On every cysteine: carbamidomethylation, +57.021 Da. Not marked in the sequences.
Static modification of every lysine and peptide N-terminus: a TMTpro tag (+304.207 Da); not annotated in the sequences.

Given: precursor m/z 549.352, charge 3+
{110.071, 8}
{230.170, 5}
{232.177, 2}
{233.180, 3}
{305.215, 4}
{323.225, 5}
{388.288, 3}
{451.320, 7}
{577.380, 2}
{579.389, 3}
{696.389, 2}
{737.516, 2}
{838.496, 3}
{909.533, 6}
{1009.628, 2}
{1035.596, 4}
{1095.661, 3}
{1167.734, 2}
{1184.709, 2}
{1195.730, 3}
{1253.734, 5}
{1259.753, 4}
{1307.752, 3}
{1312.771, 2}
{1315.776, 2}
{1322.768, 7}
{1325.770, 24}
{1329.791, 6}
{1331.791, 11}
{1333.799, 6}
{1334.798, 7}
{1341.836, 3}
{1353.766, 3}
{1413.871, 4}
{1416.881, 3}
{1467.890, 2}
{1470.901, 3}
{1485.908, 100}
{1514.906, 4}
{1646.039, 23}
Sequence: KAGGSSVK, probability 90%
Molecular formula: C54[13C]21H131N13[15N]6O20
Share of listed intensity explained: 18%
Order not shown by the fragments: G3-S5, S6-V7
Assigned peaks: intact tag = 305.215, y1 = 451.320, b1 = 737.516, y6 = 838.496, y7 = 909.533, b5 = 1009.628, a7 = 1167.734, b7 = 1195.730, p = 1646.039

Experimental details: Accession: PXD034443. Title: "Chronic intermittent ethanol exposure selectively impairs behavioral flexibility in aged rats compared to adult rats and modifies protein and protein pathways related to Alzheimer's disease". Sample organism: Rattus norvegicus. Experimental condition: material: hippocampus; time: aged (70 weeks old at start); tmt mix: ethanol gavage and water gavage rats; fraction: 5. Digestion was done with trypsin. Instrument: Q Exactive HF.